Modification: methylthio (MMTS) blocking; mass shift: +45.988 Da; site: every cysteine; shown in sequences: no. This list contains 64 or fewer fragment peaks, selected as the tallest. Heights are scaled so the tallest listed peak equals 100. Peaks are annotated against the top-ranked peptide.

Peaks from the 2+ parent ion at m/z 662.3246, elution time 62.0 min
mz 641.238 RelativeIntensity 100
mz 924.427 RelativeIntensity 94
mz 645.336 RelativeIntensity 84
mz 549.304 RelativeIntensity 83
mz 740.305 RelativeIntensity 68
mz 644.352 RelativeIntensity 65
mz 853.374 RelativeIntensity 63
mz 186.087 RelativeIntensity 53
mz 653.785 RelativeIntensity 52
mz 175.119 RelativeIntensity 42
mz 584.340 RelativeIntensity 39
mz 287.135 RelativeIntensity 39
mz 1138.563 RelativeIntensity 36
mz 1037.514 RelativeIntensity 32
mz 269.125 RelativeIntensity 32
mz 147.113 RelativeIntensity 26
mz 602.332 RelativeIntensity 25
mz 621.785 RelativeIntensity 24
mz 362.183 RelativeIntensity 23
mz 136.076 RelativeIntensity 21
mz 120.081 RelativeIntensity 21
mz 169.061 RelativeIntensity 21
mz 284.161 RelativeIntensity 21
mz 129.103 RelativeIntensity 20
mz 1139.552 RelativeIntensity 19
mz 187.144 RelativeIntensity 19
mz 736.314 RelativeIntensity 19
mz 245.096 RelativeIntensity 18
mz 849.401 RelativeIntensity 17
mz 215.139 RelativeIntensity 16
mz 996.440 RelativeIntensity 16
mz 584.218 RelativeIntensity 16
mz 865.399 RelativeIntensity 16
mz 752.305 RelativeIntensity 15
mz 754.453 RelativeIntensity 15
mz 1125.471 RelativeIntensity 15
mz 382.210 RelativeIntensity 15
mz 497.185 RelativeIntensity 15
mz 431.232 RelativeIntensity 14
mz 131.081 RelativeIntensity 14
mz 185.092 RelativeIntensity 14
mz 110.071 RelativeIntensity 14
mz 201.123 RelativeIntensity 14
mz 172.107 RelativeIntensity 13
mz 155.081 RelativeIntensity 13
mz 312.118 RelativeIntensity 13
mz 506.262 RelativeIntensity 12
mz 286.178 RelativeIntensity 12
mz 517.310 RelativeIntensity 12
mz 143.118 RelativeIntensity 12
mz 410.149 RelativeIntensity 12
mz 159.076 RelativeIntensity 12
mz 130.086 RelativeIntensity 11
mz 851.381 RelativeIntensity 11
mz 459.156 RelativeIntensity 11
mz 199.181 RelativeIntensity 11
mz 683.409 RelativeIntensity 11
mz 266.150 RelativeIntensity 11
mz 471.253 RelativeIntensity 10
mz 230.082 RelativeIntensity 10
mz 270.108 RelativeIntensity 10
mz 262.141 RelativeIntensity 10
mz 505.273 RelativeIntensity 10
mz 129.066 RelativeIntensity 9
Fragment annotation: 129.103 = y1-H2O; 130.086 = y1-NH3; 147.113 = y1; 169.061 = b2-NH3; 186.087 = b2; 187.144 = TL-CO internal; 215.139 = TL internal; 269.125 = b3-H2O; 270.108 = b3-NH3; 286.178 = TLA internal; 287.135 = b3; 312.118 = y7-H2O²⁺; 382.210 = b4-H2O; 410.149 = y4; 471.253 = b5; 497.185 = y5; 584.218 = y6; 584.340 = b6; 641.238 = y7; 683.409 = b7; 740.305 = y8; 924.427 = y10; 1037.514 = y11; 1138.563 = y12
Candidates, best first:
- GQTLALVGSSGCGK, probability 99%
Calculated mass: 1322.6323 Da; Matched intensity: 44%
Likely interfering peptide: QAEM[Oxidation]LDDLMDK [z=2] - 262.141 = y2; 506.262 = y4; 736.314 = y6; 849.401 = y7; 996.440 = y8

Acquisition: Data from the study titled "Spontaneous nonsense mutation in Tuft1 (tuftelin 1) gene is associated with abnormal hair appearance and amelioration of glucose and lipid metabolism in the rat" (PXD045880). Source species: Rattus norvegicus. Recorded for this sample: strain: BXH6 recombinant inbred; material: liver; genotype: wild type. The proteins underwent trypsin digestion. Data were collected with HCD fragmentation on Orbitrap Exploris 480.